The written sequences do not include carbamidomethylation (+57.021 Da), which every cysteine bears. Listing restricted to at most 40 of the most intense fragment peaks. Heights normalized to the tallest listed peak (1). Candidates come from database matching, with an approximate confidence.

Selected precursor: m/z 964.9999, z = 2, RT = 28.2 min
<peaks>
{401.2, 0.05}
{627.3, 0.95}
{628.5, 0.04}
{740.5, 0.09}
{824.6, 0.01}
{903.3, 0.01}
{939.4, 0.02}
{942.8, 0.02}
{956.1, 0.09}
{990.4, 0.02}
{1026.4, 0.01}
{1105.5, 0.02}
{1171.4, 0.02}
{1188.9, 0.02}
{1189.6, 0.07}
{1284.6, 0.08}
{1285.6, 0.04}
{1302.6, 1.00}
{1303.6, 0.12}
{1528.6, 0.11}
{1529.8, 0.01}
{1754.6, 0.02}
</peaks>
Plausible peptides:
1) IVELANALDSYIPEPER | 90%
Error: -2.0 ppm | Intensity explained: 97% | Bonds covered: 6 of 16 | Residues the ladder does not order: I1-L8, P13-E14, P15-R17
Ions assigned: y3 401.2, y5 627.3, y5+i 628.5, y6 740.5, b8 824.6, y7 903.3, b9 939.4, precursor-H2O^2 956.1, y8 990.4, b10 1026.4, y9 1105.5, b11-H2O 1171.4, b11 1189.6, b12-H2O 1284.6, b12 1302.6, b12+i 1303.6, b14 1528.6, b14+i 1529.8

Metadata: Proteolysis was carried out with trypsin. Fragmentation was carried out by CID, with LTQ Orbitrap as the instrument. Expect fragment mass errors of up to 0.5 m/z.